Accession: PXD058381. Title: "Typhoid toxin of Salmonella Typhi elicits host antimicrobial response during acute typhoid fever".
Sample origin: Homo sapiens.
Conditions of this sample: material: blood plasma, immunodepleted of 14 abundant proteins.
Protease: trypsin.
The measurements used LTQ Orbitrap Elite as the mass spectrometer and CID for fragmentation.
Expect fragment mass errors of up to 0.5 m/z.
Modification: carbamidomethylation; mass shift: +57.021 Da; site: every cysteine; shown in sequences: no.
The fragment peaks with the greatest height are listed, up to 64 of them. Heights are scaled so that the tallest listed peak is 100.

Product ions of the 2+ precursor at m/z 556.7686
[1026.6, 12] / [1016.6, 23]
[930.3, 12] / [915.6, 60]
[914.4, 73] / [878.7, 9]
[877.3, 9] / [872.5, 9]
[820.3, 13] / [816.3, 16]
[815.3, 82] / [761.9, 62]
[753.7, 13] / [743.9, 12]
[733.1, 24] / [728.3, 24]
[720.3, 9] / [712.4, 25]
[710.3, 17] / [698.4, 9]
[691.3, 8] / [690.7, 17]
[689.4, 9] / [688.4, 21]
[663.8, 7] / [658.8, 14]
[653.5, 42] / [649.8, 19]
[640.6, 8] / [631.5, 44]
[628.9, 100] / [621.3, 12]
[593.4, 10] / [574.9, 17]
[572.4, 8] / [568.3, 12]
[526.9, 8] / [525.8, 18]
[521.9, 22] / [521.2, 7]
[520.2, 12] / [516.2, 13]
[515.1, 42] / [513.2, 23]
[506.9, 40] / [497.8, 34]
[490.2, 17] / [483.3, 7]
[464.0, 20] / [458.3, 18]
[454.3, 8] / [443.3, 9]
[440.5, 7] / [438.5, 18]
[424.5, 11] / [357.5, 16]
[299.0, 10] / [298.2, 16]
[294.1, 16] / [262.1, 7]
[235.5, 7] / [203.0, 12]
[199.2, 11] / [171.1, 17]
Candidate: PTVSSSMEFK - confident
Modified residues: none
Elemental formula: C48H77N11O17S
Precursor mass error: +0.6 ppm
Matched intensity: 21%
Bond coverage: 4 of 9
Protein: Apolipoprotein B-100 (APOB, P04114)
Location: 3452-3461
Species: Homo sapiens
Measured neutral mass: 1111.523 Da
Interpreted peaks:
[1026.6, 12] [?] / [1016.6, 23] [?]
[930.3, 12] [?] / [915.6, 60] [?]
[914.4, 73] [y8+] / [878.7, 9] [?]
[877.3, 9] [?] / [872.5, 9] [?]
[820.3, 13] [?] / [816.3, 16] [y7+ iso1]
[815.3, 82] [y7+] / [761.9, 62] [?]
[753.7, 13] [?] / [743.9, 12] [?]
[733.1, 24] [?] / [728.3, 24] [y6+]
[720.3, 9] [?] / [712.4, 25] [?]
[710.3, 17] [y6-H2O+] / [698.4, 9] [?]
[691.3, 8] [?] / [690.7, 17] [?]
[689.4, 9] [?] / [688.4, 21] [?]
[663.8, 7] [?] / [658.8, 14] [?]
[653.5, 42] [?] / [649.8, 19] [?]
[640.6, 8] [?] / [631.5, 44] [?]
[628.9, 100] [?] / [621.3, 12] [?]
[593.4, 10] [?] / [574.9, 17] [?]
[572.4, 8] [?] / [568.3, 12] [?]
[526.9, 8] [?] / [525.8, 18] [?]
[521.9, 22] [?] / [521.2, 7] [?]
[520.2, 12] [?] / [516.2, 13] [?]
[515.1, 42] [?] / [513.2, 23] [?]
[506.9, 40] [?] / [497.8, 34] [?]
[490.2, 17] [?] / [483.3, 7] [?]
[464.0, 20] [?] / [458.3, 18] [?]
[454.3, 8] [b5-H2O+] / [443.3, 9] [?]
[440.5, 7] [?] / [438.5, 18] [?]
[424.5, 11] [?] / [357.5, 16] [?]
[299.0, 10] [?] / [298.2, 16] [b3+]
[294.1, 16] [y2+] / [262.1, 7] [?]
[235.5, 7] [?] / [203.0, 12] [?]
[199.2, 11] [b2+] / [171.1, 17] [a2+]